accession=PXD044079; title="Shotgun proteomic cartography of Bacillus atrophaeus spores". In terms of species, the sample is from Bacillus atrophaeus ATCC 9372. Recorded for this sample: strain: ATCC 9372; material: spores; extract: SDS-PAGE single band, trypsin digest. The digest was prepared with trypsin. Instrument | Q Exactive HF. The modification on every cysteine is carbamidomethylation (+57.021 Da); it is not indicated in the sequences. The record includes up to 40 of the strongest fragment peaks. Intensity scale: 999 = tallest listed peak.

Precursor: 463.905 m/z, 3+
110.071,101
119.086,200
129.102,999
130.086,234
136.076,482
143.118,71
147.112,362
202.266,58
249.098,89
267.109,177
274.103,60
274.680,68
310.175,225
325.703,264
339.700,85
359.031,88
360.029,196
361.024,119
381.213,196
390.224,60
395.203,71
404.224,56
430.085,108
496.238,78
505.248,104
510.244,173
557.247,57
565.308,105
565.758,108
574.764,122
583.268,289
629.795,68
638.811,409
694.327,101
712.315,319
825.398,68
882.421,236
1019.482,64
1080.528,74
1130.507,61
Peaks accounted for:
y1 147.11
y2 310.18
y3 381.21
y4 496.24
y5 583.27
y6 712.32
y7 825.40
y8 882.42
y9 1019.48
y9++ 510.24
y10++ 574.76
y11++ 638.81
b5 565.31
b6++ 339.70
b7++ 404.22
b9++ 505.25
b10 1080.53
y1-H2O 129.10
y1-NH3 130.09
y10-H2O 1130.51
y10-H2O++ 565.76
EH-H2O internal 249.10
EH internal 267.11
SDA internal 274.10
KEH internal 395.20
imm H 110.07
imm Y 136.08
Proposed peptide: LKEHGLESDAYK
P(correct): 0.99
Modified residues: none
Chemical formula: C61H96N16O21
Theoretical neutral mass: 1388.6936 Da
Explained intensity: 79%
Cleavages seen: 11 of 11
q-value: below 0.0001
Protein match: Asparagine--tRNA ligase (asnC, A0ABN3Z9H5)
Taxon: Bacillus atrophaeus
Order not fixed by the main ion series: none